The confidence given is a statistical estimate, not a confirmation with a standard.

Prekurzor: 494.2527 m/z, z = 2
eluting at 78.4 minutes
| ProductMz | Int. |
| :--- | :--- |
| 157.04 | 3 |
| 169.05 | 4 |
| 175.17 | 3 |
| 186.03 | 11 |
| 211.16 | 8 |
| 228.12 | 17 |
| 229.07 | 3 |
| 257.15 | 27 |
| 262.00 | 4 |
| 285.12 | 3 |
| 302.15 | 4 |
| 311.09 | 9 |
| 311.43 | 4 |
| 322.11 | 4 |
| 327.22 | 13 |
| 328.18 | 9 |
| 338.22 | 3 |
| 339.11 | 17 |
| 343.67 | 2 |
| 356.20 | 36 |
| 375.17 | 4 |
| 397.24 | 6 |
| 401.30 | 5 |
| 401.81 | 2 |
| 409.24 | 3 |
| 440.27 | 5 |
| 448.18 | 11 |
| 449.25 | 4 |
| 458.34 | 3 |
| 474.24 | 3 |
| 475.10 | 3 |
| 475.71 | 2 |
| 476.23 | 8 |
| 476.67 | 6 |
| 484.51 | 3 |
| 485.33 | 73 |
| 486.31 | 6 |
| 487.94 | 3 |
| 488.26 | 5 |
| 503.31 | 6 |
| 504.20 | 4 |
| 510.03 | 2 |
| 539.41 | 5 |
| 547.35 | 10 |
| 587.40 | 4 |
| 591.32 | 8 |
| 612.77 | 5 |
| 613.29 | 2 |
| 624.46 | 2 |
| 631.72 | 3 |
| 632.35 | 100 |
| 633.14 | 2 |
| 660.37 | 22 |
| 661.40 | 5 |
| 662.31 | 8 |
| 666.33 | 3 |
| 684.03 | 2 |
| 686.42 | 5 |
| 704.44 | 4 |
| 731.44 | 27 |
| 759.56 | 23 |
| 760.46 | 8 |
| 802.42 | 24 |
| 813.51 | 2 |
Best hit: ANAVFYFR
Est. probability: 99%
Elemental formula: C48H66N12O11
Calculated mass: 986.4974 Da
Bond coverage: 6 of 7
Protein's organism: Prymnesium parvum
Fragment ions: y4 at 632.35, b4 at 356.20, b3 at 257.15, y5 at 731.44, y6 at 802.42, b4-NH3 at 339.11, b2 at 186.03, b5 at 503.31, b2-NH3 at 169.05, b4-H2O at 338.22, b6 at 666.33, y1 at 175.17, b7 at 813.51

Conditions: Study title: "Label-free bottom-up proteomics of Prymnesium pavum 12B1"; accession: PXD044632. Source species: Prymnesium parvum. Experimental condition: strain: 12B1; material: lyophilized cell pellet; extract: tryptic peptides (urea/SDS lysate). Proteolysis: trypsin. Measured on Orbitrap Fusion (CID). Fragments were measured at unit resolution, so match them within 0.5 m/z.